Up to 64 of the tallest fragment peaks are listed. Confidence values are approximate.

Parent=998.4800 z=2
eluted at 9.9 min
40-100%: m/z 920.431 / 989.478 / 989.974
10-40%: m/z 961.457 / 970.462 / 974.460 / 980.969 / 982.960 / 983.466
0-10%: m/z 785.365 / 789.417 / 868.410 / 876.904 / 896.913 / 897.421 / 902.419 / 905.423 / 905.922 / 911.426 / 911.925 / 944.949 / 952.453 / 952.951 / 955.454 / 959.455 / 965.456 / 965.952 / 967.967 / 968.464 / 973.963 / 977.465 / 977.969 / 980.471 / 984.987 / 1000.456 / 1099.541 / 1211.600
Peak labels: 785.37 = y_9; 911.43 = b_9; 968.46 = b_10 +G; 1211.60 = b_12 +SR; 902.42 = b_20-H2O++; 989.48 = prec-H2O++; 989.97 = prec-NH3++
Shortlist:
#1 AYSSFGGGR(+28.03)GSRGSAGGHGSR [0.20]
#2 AYSSFGGGRGSR(+28.03)GSAGGHGSR [0.15]
These differ only in where the modification sits.
Measured neutral mass: 1994.945 Da

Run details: Organism: Homo sapiens. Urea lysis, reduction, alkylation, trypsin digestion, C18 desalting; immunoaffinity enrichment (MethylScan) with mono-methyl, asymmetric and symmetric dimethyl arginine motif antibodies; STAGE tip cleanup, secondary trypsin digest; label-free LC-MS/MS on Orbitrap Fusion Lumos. The sample was digested using trypsin. Fragmentation technique: HCD.